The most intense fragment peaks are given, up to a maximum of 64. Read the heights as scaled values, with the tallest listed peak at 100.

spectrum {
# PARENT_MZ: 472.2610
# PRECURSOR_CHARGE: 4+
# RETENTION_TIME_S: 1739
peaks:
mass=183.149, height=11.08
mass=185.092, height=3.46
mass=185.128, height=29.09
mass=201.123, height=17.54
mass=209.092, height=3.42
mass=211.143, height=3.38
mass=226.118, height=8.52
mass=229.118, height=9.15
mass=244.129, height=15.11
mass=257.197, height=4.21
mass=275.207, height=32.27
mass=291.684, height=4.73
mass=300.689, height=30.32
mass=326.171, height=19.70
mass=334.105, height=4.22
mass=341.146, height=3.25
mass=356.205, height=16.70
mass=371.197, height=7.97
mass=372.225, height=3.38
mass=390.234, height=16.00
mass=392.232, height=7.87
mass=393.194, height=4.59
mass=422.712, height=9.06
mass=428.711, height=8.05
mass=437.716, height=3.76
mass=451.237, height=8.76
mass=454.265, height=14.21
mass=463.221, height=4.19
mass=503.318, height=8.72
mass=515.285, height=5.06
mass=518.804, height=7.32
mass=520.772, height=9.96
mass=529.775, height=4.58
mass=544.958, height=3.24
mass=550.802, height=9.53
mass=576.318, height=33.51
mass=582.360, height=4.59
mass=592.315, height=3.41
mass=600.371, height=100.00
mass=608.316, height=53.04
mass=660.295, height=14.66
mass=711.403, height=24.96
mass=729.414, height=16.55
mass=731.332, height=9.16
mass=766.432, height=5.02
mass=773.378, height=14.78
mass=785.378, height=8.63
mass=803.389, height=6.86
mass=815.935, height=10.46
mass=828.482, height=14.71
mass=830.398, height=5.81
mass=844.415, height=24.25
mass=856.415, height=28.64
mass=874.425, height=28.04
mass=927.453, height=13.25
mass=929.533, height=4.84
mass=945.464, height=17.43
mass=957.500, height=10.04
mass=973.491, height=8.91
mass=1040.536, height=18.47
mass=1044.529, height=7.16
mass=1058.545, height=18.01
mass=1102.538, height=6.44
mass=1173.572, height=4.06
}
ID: LAASERTDLTVEPIDKK - 0.99
Modified residues: none | Chemical formula: C81H140N22O29 | Theoretical neutral mass: 1885.0157 Da | Intensity explained: 59% | Bond coverage: 11 of 16 | Observed mass: 1885.015 Da | Stretches of unproven order: L1-A2, E5-D8
Fragment ions: 183.149 internal-PI-CO, 185.128 b2, 201.123 internal-TV, 211.143 internal-PI, 229.118 internal-DL, 244.129 internal-DK, 257.197 y2-H2O, 275.207 y2, 291.684 y5-H2O^2+, 300.689 y5^2+, 326.171 internal-VEP, 356.205 y6-H2O^2+, 372.225 y3-H2O, 390.234 y3, 422.712 b8^2+, 454.265 internal-PIDK, 503.318 y4, 515.285 y13^3+, 520.772 b10-H2O^2+, 529.775 b10^2+, 582.360 y5-H2O, 600.371 y5, 711.403 y6-H2O, 729.414 y6, 815.935 y14^2+, 828.482 y7, 844.415 b8, 929.533 y8, 957.500 b9, 1040.536 b10-H2O, 1058.545 b10

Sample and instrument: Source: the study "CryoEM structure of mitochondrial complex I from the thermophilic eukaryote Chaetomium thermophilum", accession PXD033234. Organism(s): Thermochaetoides thermophila. The sample: material: purified mitochondrial complex I. Digest: trypsin. Acquired on Orbitrap Fusion Lumos with HCD.